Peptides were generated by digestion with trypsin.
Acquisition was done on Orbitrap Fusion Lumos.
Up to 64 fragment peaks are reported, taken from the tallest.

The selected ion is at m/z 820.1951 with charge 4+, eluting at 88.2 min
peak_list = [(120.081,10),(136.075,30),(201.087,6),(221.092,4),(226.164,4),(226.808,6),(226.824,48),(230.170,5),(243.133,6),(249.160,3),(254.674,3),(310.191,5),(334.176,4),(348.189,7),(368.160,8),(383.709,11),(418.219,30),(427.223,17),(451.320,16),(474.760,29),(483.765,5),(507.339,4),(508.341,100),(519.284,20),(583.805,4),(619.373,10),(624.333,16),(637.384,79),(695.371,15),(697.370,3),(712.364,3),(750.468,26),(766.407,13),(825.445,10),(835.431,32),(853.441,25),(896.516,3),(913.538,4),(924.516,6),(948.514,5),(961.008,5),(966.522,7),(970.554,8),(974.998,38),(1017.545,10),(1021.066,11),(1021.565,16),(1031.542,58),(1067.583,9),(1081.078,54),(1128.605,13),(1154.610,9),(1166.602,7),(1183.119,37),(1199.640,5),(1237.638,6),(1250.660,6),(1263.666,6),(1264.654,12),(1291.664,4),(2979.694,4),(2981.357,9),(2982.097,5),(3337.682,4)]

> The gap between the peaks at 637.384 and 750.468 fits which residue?
Difference 113.084, in line with leucine or isoleucine (L/I) (residue mass 113.084).

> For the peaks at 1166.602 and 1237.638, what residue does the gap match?
The observed gap, 71.036, agrees with the residue mass of alanine (A), 71.037.

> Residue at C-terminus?
Lysine, symbol K.

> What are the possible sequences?
#1 [TMTpro]-STMAASLAEAPTLRDELVFGYLEGK[TMTpro] | 99%

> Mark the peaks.
120.081	Imm-F
136.075	Imm-Y
201.087	internal AE
221.092	internal GY
226.164	y1^2
243.133	internal EL
254.674	y2^2
310.191	y3-H2O^2
334.176	internal GYL
368.160	internal FGY
451.320	y1
508.341	y2
619.373	y3-H2O
624.333	b3
637.384	y3
695.371	b4
712.364	internal PTLRDE
750.468	y4
766.407	b5
825.445	a6
835.431	b6-H2O
853.441	b6
913.538	y5
948.514	b7-H2O
966.522	b7
970.554	y6
974.998	b16^2
1021.066	y15^2
1021.565	y15^2+i
1031.542	b17^2
1081.078	b18^2
1154.610	b19^2
1166.602	b9
1183.119	b20^2
1237.638	b10
1264.654	b21^2

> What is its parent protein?
Uncharacterized protein (Bd1240, Q6MNK8), residues 91 to 115.

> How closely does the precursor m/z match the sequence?
The mass error is -1.5 ppm, as the calculated m/z is 820.1963.

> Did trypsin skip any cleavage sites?
Number missed: 1, directly after R14.